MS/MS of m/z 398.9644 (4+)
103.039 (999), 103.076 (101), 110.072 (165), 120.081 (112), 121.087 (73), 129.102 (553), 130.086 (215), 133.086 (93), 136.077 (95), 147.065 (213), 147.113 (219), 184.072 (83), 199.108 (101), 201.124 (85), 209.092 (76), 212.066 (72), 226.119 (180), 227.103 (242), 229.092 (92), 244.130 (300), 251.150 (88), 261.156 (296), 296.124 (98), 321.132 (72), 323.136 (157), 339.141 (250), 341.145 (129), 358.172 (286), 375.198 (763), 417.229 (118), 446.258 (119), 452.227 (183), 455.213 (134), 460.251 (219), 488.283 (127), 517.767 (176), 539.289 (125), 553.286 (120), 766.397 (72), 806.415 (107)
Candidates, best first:
1. NSHIKPELDALNNK - 99%
PTMs: none | Elemental formula: C68H113N21O23 | Matched intensity: 63% | Backbone bonds with an ion: 9 of 13 | Precursor neutral mass: 1591.828 Da | Stretches of unproven order: N1-H3, K5-E7
What each peak is:
110.07  imm. H
129.10  y1-H2O
130.09  y1-NH3
147.11  y1
184.07  b2-H2O
199.11  int(PE-CO)
209.09  int(PE-H2O)
227.10  int(PE)
229.09  int(NN)
244.13  y2-NH3
251.15  int(HI)
261.16  y2
321.13  b3-H2O
339.14  b3
358.17  y3-NH3
375.20  y3
452.23  b4
455.21  int(PELD)
460.25  b8^2+
488.28  y4
517.77  b9^2+
553.29  b10^2+
806.42  b7

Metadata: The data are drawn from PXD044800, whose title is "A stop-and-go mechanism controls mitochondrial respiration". Species of origin: Saccharomyces cerevisiae. Experimental condition: material: mitochondria. Proteins were proteolysed with trypsin. The instrument used was Orbitrap Exploris 480.